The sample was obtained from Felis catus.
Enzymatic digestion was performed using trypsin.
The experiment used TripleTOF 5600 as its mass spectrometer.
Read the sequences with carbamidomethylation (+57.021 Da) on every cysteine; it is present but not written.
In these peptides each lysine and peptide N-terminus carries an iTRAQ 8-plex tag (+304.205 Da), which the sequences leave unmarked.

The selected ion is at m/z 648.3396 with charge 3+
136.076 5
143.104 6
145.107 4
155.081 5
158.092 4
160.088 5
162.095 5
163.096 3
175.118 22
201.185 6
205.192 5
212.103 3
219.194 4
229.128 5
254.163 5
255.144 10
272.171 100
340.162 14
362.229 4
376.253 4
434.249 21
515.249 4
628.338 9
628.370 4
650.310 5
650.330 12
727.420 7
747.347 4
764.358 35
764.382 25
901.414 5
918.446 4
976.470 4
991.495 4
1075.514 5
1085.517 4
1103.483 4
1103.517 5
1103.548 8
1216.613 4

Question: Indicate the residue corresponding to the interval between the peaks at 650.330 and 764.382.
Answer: The gap equals 114.052 and corresponds to asparagine (N), which has a residue mass of 114.043.

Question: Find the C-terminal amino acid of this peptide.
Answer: R, that is, arginine.

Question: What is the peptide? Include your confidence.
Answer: ETDNPGGQLVLAGDPR (99%)

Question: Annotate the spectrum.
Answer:
175.118,y1
272.171,y2
515.249,y5
628.338,y6
727.420,y7
434.249,b1
650.330,b3
764.382,b4
918.446,b6
1103.517,b8
1216.613,b9
158.092,y1-NH3
254.163,y2-H2O
255.144,y2-NH3
747.347,b4-NH3
901.414,b6-NH3
1085.517,b8-H2O
155.081,int PG
212.103,int NP
340.162,int PGGQ

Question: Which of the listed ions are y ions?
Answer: y1, y2, y5, y6 and y7.

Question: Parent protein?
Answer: RNA helicase (MOV10, A0ABI8A7V9), residues 768 to 783.